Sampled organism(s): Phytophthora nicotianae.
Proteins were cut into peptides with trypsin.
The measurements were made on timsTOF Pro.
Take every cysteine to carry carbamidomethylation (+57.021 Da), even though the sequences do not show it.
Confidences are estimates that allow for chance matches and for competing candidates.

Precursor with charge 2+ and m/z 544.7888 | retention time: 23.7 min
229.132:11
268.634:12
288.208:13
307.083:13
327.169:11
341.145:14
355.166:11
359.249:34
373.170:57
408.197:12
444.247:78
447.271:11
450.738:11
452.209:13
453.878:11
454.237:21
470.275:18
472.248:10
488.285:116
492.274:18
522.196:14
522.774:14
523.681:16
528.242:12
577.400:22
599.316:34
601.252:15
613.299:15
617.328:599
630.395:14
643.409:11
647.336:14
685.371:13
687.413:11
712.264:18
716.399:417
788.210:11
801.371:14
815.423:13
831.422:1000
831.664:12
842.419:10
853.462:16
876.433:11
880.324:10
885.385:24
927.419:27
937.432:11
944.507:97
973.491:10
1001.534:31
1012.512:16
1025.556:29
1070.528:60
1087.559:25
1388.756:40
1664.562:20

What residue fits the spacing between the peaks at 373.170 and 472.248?
Observed difference: 99.078. Matching residue: valine (V). Residue mass: 99.068.

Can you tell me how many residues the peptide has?
Residue count: 10.

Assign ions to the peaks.
y2 (288.208); b4-H2O (355.166); y3 (359.249); b4 (373.170); a5 (444.247); b5-H2O (454.237); y4-H2O (470.275); b5 (472.248); y4 (488.285); y9-H2O++ (492.274); y5-H2O (599.316); y5 (617.328); y6 (716.399); b8 (801.371); y7 (831.422); y8 (944.507); y9 (1001.534)

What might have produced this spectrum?
SGLDVEEAIR, 0.99

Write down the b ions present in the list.
b4, b5 and b8.

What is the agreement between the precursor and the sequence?
The theoretical m/z is 544.7828, which gives an error of +11.1 ppm.